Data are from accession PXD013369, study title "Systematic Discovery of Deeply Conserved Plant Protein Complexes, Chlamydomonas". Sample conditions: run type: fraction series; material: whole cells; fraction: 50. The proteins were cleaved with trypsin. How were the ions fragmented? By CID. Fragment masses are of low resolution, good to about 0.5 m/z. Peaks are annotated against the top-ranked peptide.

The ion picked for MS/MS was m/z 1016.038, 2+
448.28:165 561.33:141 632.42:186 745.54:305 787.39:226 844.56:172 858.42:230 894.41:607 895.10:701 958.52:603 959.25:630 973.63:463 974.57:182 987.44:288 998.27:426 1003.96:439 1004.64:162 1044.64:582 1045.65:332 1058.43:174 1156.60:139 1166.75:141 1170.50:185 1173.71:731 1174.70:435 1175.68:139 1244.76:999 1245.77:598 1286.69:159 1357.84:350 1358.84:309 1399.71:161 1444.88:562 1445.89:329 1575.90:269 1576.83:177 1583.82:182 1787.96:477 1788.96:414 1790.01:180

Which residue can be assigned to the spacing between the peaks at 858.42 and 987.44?
Spacing 129.02 -> glutamate (E), residue mass 129.04.

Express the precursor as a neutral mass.
Take the m/z, subtract 1.00728, multiply what remains by 2, and you get 2030.061 Da.

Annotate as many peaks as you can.
mz,ion
448.28,y4
561.33,y5
632.42,y6
745.54,y7
844.56,y8
973.63,y9
1044.64,y10
1173.71,y11
1244.76,y12
1357.84,y13
1444.88,y14
1575.90,y15
1787.96,y17
894.41,y17++
958.52,y18++
787.39,b7
858.42,b8
987.44,b9
1058.43,b10
1286.69,b12
1399.71,b13
1583.82,b15
1156.60,y11-NH3
1170.50,b11-NH3
974.57,y9 isotope
1045.65,y10 isotope
1174.70,y11 isotope
1245.77,y12 isotope
1358.84,y13 isotope
1445.89,y14 isotope
1576.83,y15 isotope
1788.96,y17 isotope

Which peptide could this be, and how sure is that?
* DKPDMSLAEAEVLALSTLK: 0.99

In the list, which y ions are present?
y4, y5, y6, y7, y8, y9, y10, y11, y12, y13, y14, y15, y17 and y18.

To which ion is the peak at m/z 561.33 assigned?
Assignment for m/z 561.33: y5, i.e. the last 5 residues (LSTLK), charge 1+.

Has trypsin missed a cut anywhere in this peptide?
No.

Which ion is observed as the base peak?
The ion y12 gives the peak at m/z 1244.76; it corresponds to the last 12 residues (AEAEVLALSTLK), charge 1+.